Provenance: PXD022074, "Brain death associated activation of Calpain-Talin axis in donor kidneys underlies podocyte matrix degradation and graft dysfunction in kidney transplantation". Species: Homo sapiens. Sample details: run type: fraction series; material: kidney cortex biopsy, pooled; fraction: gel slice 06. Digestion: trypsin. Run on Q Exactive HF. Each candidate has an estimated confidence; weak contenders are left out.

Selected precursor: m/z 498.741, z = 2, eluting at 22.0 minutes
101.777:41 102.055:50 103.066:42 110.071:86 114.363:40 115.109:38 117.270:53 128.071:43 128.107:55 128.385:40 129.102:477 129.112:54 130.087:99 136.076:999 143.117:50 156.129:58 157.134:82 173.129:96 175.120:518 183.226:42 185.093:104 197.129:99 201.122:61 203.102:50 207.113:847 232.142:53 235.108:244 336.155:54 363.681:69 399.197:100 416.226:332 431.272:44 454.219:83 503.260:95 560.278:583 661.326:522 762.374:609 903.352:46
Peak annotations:
ion	m/z
y1	175.120
y4	416.226
y5	503.260
y6	560.278
y7	661.326
y8	762.374
b2	235.108
b3	336.155
y4-NH3	399.197
y9-H2O++	454.219
a2	207.113
internal-SP	185.093
internal-TT	203.102
imm. R	129.112
imm. Y	136.076
Proposed peptides:
- AYTTGSPGSR: almost certain
Modified residues: none | Chemical formula: C41H65N13O16 | Explained intensity: 75% | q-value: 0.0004 | Protein's organism: Homo sapiens | Neutral mass: 995.467 Da